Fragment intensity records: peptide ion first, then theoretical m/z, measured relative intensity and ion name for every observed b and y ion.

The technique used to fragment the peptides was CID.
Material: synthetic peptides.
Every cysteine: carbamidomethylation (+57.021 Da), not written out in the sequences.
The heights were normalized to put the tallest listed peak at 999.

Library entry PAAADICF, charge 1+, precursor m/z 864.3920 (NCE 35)
[767.339,30] "y7"; [699.313,749] "b7"; [696.302,140] "y6"; [625.265,100] "y5"; [554.228,40] "y4"; [539.282,799] "b6"
[439.201,30] "y3"; [426.198,999] "b5"; [326.117,180] "y2"; [311.171,210] "b4"

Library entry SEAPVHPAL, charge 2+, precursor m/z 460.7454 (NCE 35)
[789.389,20] "b8"; [704.409,999] "y7"; [633.372,739] "y6"; [621.299,60] "b6"; [536.319,20] "y5"; [484.240,20] "b5"
[437.251,50] "y4"; [417.229,20] "y8++"; [395.198,70] "b8++"; [385.172,10] "b4"; [352.708,170] "y7++"; [317.190,30] "y6++"
[300.192,60] "y3"; [288.119,370] "b3"; [217.082,649] "b2"

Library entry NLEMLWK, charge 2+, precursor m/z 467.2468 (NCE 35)
[819.443,20] "y6"; [787.381,50] "b6"; [706.359,999] "y5"; [601.301,60] "b5"; [577.317,150] "y4"; [488.217,30] "b4"
[446.276,50] "y3"; [410.225,70] "y6++"; [357.177,60] "b3"; [228.134,280] "b2"; [147.113,20] "y1"

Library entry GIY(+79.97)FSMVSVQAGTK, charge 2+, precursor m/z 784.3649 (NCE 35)
[1421.617,40] "b13"; [1397.617,40] "y12"; [1320.569,10] "b12"; [1263.548,40] "b11"; [1192.511,50] "b10"; [1154.587,210] "y11"
[1064.452,80] "b9"; [1007.519,280] "y10"; [965.384,110] "b8"; [920.487,170] "y9"; [878.352,539] "b7"; [789.446,70] "y8"
[755.854,729] "y13++"; [699.312,140] "y12++"; [690.378,999] "y7"; [648.243,80] "b5"; [603.346,160] "y6"; [577.797,30] "y11++"
[561.211,70] "b4"; [504.278,100] "y5"; [414.142,170] "b3"; [395.227,20] "y8++"; [376.219,70] "y4"; [345.693,20] "y7++"
[305.182,40] "y3"

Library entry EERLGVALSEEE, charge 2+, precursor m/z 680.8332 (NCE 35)
[1213.606,80] "b11"; [1102.574,70] "y10"; [1084.563,300] "b10"; [955.521,230] "b9"; [946.473,70] "y9"; [868.489,999] "b8"
[833.389,90] "y8"; [776.367,50] "y7"; [755.405,270] "b7"; [684.367,50] "b6"; [616.312,50] "y11++"; [607.307,490] "b11++"
[606.262,310] "y5"; [585.299,130] "b5"; [551.791,70] "y10++"; [542.785,110] "b10++"; [528.278,140] "b4"; [493.178,440] "y4"
[478.264,30] "b9++"; [434.748,10] "b8++"; [415.194,80] "b3"; [406.146,190] "y3"; [277.103,170] "y2"; [259.092,240] "b2"

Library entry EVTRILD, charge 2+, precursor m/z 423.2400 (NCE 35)
[712.435,353] "b6"; [617.362,588] "y5"; [599.351,176] "b5"; [516.314,176] "y4"; [360.213,176] "y3"; [356.721,646] "b6++"
[247.129,764] "y2"; [229.118,294] "b2"; [134.045,999] "y1"

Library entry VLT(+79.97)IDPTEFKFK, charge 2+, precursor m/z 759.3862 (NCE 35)
[1305.613,30] "y10"; [1224.591,10] "b10"; [1124.599,150] "y9"; [1096.496,30] "b9"; [1011.515,539] "y8"; [949.428,30] "b8"
[896.488,999] "y7"; [799.435,10] "y6"; [698.387,50] "y5"; [686.333,30] "b11++"; [653.310,180] "y10++"; [622.285,410] "b5"
[612.799,230] "b10++"; [569.345,180] "y4"; [562.803,60] "y9++"; [507.258,40] "b4"; [506.261,50] "y8++"; [422.276,40] "y3"
[394.174,80] "b3"; [294.181,90] "y2"